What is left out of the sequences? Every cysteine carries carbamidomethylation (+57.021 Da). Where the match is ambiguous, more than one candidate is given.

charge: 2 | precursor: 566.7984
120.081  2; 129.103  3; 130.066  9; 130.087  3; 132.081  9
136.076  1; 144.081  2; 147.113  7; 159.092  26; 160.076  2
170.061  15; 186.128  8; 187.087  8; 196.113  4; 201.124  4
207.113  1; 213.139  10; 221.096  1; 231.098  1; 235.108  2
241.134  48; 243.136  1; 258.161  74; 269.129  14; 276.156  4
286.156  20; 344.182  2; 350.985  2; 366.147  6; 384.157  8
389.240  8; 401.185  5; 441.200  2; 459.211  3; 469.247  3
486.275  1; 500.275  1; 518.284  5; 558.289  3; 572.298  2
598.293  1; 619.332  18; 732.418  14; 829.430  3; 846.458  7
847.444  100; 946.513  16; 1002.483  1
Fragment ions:
- y1, 147.113
- y2, 276.156
- y3, 389.240
- y4, 518.284
- y5, 619.332
- y6, 732.418
- y7, 847.444
- y8, 946.513
- b2, 286.156
- b3, 401.185
- y1-H2O, 129.103
- y1-NH3, 130.087
- y4-H2O, 500.275
- y7-H2O, 829.430
- a2, 258.161
- prec-NH3²⁺, 558.289
- TQ[Deamidated] internal, 231.098
- Q[Deamidated]L internal, 243.136
- ITQ[Deamidated] internal, 344.182
- DITQ[Deamidated] internal, 459.211
- W immonium, 159.092
Best candidate: WVDITQ[Deamidated]LEK [very strong]
Modified residues: deamidation on Q6; Molecular formula: C52H81N11O17; Cleavages seen: 8 of 8; Organism: Homo sapiens; Measured neutral mass: 1131.582 Da

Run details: Sample: Homo sapiens. Enzymatic digestion was performed using trypsin. Fragment ions were generated by HCD.